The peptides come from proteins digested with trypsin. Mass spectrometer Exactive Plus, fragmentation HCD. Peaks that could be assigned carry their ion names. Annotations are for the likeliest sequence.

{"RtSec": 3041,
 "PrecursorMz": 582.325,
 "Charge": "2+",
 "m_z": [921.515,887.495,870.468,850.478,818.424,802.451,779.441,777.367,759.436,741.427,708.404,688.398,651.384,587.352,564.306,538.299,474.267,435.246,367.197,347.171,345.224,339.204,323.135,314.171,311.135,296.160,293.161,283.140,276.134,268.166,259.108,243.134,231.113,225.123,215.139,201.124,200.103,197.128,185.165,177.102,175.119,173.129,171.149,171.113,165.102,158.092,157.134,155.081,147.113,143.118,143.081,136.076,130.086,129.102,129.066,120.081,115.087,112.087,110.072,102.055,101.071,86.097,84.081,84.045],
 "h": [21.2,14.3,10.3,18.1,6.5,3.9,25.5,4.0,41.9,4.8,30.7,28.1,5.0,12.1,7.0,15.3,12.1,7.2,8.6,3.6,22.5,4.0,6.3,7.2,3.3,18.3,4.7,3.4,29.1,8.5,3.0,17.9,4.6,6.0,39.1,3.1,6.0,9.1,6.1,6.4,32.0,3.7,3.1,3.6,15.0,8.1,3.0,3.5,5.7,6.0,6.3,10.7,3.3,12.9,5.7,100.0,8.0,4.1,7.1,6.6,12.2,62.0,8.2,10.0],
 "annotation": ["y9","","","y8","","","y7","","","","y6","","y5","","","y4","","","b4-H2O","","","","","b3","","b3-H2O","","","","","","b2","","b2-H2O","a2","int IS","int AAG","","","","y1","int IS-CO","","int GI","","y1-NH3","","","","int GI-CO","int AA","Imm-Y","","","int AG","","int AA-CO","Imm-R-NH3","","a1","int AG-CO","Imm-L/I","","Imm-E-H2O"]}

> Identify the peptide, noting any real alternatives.
1) ELAAAGISLYR (near certain)

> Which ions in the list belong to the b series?
b2 and b3.